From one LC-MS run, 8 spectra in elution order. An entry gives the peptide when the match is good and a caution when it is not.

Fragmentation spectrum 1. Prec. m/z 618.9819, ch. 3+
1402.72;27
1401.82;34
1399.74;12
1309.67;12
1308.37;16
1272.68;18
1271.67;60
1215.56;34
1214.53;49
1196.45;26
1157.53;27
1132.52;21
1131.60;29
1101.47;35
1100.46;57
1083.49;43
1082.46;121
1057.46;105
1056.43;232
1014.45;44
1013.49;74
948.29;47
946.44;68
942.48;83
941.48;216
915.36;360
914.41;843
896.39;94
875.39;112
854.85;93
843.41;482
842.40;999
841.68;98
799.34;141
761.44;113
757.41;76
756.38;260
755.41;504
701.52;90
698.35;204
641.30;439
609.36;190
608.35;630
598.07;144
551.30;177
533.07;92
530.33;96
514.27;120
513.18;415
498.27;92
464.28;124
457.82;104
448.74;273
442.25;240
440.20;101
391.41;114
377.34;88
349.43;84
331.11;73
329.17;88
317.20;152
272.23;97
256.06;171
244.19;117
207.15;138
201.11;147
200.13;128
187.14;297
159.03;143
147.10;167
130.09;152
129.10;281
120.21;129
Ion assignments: y1 = 147.10; y3 = 317.20; y3++ = 159.03; y4 = 464.28; y5 = 551.30; y6 = 608.35; y7 = 755.41; y8 = 842.40; y9 = 941.48; y10 = 1056.43; y11 = 1157.53; y12 = 1214.53; b2 = 272.23; b3 = 329.17; b4 = 442.25; b5 = 513.18; b6 = 641.30; b7 = 698.35; b8 = 799.34; b9 = 914.41; b9++ = 457.82; b10 = 1013.49; b11 = 1100.46; b17++ = 854.85; y1-H2O = 129.10; b9-H2O = 896.39; b9-H2O++ = 448.74; b10-H2O++ = 498.27; b11-H2O = 1082.46; a2 = 244.19; F immonium = 120.21; b5 M+1 = 514.27; y6 M+1 = 609.36; y7 M+1 = 756.38; y8 M+1 = 843.41; b9 M+1 = 915.36; y9 M+1 = 942.48; b10 M+1 = 1014.45; y10 M+1 = 1057.46; b11 M+1 = 1101.47; y12 M+1 = 1215.56
Best match: N(deam)RGLAQGTDVSFGSFGLK (confidence 0.98)

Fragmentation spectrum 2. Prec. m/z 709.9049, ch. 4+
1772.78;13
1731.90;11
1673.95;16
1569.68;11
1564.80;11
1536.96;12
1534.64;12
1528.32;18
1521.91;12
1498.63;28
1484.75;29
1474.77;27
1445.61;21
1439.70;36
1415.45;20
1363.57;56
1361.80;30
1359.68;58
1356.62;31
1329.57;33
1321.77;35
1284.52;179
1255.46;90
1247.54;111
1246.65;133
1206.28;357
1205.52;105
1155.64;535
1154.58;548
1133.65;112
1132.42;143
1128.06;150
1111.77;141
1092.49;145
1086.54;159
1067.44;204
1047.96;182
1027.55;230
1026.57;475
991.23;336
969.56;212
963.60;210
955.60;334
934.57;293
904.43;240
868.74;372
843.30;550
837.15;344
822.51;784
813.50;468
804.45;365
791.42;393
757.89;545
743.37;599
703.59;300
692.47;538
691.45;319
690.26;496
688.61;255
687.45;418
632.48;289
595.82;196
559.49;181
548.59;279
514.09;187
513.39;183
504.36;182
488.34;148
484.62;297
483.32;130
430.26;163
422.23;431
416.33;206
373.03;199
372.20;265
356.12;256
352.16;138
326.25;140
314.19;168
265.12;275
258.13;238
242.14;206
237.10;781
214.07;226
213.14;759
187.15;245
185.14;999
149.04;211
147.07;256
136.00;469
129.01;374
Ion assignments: y1 = 147.07; y7 = 687.45; y10 = 1026.57; y10++ = 514.09; y12 = 1246.65; y13 = 1359.68; y15++ = 813.50; y18++ = 955.60; y19++ = 991.23; y20++ = 1047.96; y22++ = 1111.77; y24++ = 1205.52; y25++ = 1255.46; y25+++ = 837.15; b2 = 213.14; b3 = 326.25; y1-H2O = 129.01; b14-NH3 = 1321.77; a2 = 185.14; y24+++ or y15-H2O++ = 804.45; Y immonium = 136.00; y10 M+1 = 1027.55; y12 M+1 = 1247.54
Best match: IVIVTSGAIAAGREHLGYPELPATIASK with an M+2 precursor (confidence 0.99)

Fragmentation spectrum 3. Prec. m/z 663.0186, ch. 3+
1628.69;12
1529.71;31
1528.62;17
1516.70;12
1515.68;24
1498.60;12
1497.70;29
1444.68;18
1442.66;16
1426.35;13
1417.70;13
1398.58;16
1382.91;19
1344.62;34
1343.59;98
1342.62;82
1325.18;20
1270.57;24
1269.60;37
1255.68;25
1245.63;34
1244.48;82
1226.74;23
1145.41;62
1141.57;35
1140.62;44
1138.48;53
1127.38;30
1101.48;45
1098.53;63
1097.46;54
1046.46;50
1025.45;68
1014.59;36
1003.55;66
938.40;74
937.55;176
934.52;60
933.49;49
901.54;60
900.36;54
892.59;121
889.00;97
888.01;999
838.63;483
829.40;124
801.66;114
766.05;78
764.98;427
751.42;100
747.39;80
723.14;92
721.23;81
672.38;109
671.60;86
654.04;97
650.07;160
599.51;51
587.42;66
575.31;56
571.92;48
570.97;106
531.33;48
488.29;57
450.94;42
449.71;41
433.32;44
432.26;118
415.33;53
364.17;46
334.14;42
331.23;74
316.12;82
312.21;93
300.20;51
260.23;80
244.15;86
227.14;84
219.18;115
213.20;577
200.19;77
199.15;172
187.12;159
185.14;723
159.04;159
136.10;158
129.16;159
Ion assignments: y2 = 260.23; y3 = 331.23; y4 = 432.26; y5 = 531.33; y6++ = 316.12; y9 = 1003.55; y10 = 1140.62; y10++ = 570.97; y11 = 1255.68; y12 = 1342.62; y12++ = 671.60; y13++ = 721.23; y14 = 1528.62; y14++ = 764.98; y15++ = 838.63; y16++ = 888.01; y17++ = 937.55; b2 = 213.20; b3 = 312.21; y1-H2O = 129.16; y4-NH3 = 415.33; a2 = 185.14; y4 M+1 = 433.32; y10 M+1 = 1141.57
Best match: IVVFSVSN(deam)HEEDVVTALK (confidence 0.95)

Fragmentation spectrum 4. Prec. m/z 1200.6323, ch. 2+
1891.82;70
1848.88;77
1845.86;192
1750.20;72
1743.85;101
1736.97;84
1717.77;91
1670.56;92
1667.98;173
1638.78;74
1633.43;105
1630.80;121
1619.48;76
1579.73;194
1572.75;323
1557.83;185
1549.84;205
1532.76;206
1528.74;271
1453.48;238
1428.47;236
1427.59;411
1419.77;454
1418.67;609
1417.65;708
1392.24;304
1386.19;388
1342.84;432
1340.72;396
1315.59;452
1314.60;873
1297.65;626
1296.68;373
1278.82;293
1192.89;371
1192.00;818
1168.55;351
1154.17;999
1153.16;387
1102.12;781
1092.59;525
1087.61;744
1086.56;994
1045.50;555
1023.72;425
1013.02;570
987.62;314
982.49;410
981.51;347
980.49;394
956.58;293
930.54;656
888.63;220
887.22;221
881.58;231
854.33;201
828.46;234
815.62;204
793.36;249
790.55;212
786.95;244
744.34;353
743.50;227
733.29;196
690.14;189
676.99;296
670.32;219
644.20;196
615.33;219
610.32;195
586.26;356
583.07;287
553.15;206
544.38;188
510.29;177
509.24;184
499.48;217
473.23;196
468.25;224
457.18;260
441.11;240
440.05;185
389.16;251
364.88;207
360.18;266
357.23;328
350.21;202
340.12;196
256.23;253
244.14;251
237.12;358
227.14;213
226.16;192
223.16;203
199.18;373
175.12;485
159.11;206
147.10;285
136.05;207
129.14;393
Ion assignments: y1 = 175.12; y3 = 360.18; y4 = 473.23; y5 = 544.38; y6 = 615.33; y7 = 744.34; y9 = 930.54; y13 = 1314.60; y14 = 1427.59; y15 = 1528.74; y16++ = 815.62; y18 = 1845.86; y19++ = 987.62; y20++ = 1045.50; b2 = 199.18; b6 = 670.32; b8-H2O = 854.33; b9-NH3 = 956.58; b12-H2O = 1296.68; b16-H2O = 1638.78; y11 or b10 = 1086.56; y13 M+1 = 1315.59; y14 M+1 = 1428.47
Best match: VVIN(deam)KDTTTIIDGVGEEAAIQGR (confidence 0.90)

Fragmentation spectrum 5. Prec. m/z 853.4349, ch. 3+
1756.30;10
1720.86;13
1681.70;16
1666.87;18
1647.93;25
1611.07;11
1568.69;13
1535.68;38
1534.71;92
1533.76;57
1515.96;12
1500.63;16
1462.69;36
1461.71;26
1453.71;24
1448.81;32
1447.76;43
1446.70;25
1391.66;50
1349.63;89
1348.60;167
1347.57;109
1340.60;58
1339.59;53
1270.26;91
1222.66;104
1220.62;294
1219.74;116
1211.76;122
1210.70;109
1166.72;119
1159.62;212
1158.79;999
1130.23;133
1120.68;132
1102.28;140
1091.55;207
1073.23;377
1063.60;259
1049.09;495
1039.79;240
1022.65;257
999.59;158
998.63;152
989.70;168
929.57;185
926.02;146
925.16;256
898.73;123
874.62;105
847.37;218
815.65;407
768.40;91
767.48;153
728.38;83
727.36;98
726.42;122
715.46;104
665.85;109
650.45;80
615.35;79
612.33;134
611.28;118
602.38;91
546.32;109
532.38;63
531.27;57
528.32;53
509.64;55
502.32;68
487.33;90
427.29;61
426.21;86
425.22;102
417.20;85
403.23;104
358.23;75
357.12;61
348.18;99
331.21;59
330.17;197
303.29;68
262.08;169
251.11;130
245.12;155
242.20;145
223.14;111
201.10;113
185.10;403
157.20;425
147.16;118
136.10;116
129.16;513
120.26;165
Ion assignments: y1 = 147.16; y2 = 303.29; y4 = 487.33; y5 = 602.38; y6 = 715.46; y6++ = 358.23; y8 = 929.57; y12 = 1347.57; y13 = 1446.70; y14 = 1533.76; y14++ = 767.48; y16++ = 874.62; y17++ = 925.16; y19++ = 1039.79; b2 = 201.10; b3 = 348.18; y1-H2O = 129.16; y9-H2O = 998.63; y9-NH3 = 999.59; b3-H2O = 330.17; F immonium = 120.26
Best match: LSFMTQTTLSVDDTSDVIDALRK with an M+2 precursor (confidence 0.85); else LSFMTQ(deam)TTLSVDDTSDVIDALRK with an M+1 precursor (confidence 0.10)
The 1 Da shift has two readings: isotope or deamidation.

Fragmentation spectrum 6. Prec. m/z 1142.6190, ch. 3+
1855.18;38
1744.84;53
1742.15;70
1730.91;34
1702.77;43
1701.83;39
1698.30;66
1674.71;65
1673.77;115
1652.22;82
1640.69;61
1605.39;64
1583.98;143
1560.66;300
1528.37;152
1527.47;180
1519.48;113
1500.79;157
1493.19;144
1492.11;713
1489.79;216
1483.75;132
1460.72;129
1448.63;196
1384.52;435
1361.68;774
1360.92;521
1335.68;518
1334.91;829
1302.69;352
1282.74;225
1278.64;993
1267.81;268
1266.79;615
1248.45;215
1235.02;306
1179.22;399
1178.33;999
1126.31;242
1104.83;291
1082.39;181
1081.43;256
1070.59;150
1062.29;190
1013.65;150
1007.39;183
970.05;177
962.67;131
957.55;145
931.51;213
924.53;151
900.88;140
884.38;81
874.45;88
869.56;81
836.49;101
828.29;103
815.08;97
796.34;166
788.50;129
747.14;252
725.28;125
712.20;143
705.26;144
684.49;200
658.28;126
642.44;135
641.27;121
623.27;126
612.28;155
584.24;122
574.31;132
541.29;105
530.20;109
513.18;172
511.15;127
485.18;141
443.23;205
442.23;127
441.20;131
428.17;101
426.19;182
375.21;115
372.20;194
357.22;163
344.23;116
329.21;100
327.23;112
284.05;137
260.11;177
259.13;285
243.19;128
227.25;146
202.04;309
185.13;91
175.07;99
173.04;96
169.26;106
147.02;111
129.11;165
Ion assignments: y1 = 147.02; y14++ = 836.49; y18++ = 1081.43; y20++ = 1178.33; y21++ = 1235.02; y22++ = 1278.64; y23++ = 1334.91; y24++ = 1384.52; y25++ = 1448.63; y26++ = 1492.11; y27++ = 1527.47; b2 = 202.04; b3 = 259.13; b4 = 372.20; b5 = 443.23; b6 = 530.20; b7 = 658.28; b10 = 957.55; b11 = 1070.59; y1-H2O = 129.11; y2-NH3 = 243.19; y9-NH3 = 1013.65; b2-NH3 = 185.13; b5-NH3 = 426.19; b6-NH3 = 513.18; b7-NH3 = 641.27; a4 = 344.23
Best match: NSGLASQVISLPPFQVDLSRRELSINDEVIK with an M+1 precursor (confidence 0.90)

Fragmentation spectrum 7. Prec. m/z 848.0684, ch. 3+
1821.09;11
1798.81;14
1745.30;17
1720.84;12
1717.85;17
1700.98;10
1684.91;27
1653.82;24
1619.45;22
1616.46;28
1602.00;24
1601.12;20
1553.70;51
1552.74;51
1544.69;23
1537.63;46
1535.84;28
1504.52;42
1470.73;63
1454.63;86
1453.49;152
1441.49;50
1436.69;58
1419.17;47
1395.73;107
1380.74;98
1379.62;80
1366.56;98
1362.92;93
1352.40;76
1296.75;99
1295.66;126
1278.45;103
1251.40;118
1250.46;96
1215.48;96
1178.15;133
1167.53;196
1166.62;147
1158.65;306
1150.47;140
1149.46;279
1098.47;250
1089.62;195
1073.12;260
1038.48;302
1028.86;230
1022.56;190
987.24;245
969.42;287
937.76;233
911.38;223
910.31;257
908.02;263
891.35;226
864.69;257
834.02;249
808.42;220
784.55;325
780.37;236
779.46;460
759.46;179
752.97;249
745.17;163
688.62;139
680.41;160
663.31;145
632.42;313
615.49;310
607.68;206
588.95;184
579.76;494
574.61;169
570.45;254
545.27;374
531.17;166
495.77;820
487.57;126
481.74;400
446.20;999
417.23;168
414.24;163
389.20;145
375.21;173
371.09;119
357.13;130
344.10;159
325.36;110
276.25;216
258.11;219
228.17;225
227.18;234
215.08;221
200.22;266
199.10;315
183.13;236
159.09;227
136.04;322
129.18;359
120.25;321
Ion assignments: y2 = 276.25; y3 = 375.21; y5 = 545.27; y6 = 632.42; y7 = 779.46; y8 = 910.31; y9 = 1038.48; y10 = 1166.62; y11 = 1295.66; y12 = 1366.56; y13 = 1453.49; y14 = 1552.74; b5 = 663.31; b7 = 891.35; b7++ = 446.20; b8++ = 495.77; b9 = 1089.62; b10++ = 588.95; b12++ = 688.62; b13 = 1504.52; b13++ = 752.97; y1-H2O = 129.18; y2-H2O = 258.11; y3-H2O = 357.13; y10-NH3 = 1149.46; y13-NH3 = 1436.69; y14-NH3 = 1535.84; b11-H2O++ = 615.49; F immonium = 120.25; Y immonium = 136.04; y7 M+1 = 780.37; y10-NH3 M+1 = 1150.47; y11 M+1 = 1296.75; y13 M+1 = 1454.63; y14 M+1 = 1553.70
Best match: (carb)-AM(ox)TYHLDVVSAEQQMFSGLVEK (confidence 0.80)

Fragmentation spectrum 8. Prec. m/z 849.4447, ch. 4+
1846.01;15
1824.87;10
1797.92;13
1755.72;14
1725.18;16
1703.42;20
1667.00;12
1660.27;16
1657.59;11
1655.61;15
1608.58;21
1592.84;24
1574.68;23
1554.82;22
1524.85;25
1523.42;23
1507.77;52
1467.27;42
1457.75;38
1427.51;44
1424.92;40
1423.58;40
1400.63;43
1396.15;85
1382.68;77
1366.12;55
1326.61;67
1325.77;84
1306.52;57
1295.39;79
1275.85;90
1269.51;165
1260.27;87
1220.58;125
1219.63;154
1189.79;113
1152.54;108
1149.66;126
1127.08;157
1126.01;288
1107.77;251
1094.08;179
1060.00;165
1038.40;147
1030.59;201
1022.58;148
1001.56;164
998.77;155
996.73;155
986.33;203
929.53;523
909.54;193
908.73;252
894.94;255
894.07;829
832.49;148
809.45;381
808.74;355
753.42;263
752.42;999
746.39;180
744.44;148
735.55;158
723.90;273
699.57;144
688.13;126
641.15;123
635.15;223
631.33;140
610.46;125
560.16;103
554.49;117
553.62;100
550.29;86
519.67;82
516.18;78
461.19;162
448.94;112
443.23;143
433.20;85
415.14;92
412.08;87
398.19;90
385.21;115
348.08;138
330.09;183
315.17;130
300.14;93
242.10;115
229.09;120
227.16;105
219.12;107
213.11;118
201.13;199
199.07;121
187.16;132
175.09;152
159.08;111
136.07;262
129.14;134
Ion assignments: y1 = 175.09; y12++ = 723.90; y13++ = 752.42; y14++ = 808.74; y16++ = 894.07; y17++ = 929.53; y18++ = 986.33; y21++ = 1107.77; y25++ = 1325.77; y26++ = 1382.68; y28++ = 1467.27; y30++ = 1574.68; b3 = 348.08; b4 = 461.19; b5 = 560.16; b6 = 631.33; b7 = 744.44; b14 = 1423.58; b2-H2O = 229.09; b3-H2O = 330.09; b4-H2O = 443.23; b12-H2O = 1219.63; a2 = 219.12; a4 = 433.20; a11 = 1152.54; Y immonium = 136.07; b12-H2O M+1 = 1220.58
Best match: DMTIVALTGYDGGELAGLLGPQDVEIRIPSHR with an M+1 precursor (confidence 0.90)

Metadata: Protease for the digest: trypsin. Acquisition: HCD on Orbitrap Fusion. Expect fragment mass errors of up to 0.5 m/z.